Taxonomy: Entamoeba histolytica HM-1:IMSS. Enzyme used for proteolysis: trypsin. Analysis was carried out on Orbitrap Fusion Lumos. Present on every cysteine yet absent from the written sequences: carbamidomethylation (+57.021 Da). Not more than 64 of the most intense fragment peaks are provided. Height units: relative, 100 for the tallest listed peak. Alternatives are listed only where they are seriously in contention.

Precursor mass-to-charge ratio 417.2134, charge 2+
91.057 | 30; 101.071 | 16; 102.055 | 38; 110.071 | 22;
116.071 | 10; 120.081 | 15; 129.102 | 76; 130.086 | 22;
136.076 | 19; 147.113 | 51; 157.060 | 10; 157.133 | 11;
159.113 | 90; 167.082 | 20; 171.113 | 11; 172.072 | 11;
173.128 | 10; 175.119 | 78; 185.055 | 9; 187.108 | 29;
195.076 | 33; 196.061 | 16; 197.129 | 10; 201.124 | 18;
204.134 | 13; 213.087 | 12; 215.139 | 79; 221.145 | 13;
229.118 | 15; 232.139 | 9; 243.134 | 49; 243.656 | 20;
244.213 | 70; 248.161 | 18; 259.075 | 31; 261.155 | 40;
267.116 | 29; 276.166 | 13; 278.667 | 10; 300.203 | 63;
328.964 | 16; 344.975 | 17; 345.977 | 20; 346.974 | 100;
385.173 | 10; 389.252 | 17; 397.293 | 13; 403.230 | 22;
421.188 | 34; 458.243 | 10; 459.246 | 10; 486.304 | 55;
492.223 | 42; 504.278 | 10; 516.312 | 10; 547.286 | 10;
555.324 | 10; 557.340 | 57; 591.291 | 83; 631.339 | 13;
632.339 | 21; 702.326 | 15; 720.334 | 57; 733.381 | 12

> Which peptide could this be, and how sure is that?
1. IEVACGGK (confidence 99%)

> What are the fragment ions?
147.113: y1, 204.134: y2, 261.155: y3, 421.188: y4, 492.223: y5, 591.291: y6, 720.334: y7, 243.134: b2, 129.102: y1-H2O, 130.086: y1-NH3, 187.108: y2-NH3, 702.326: y7-H2O, 215.139: a2, 102.055: immonium E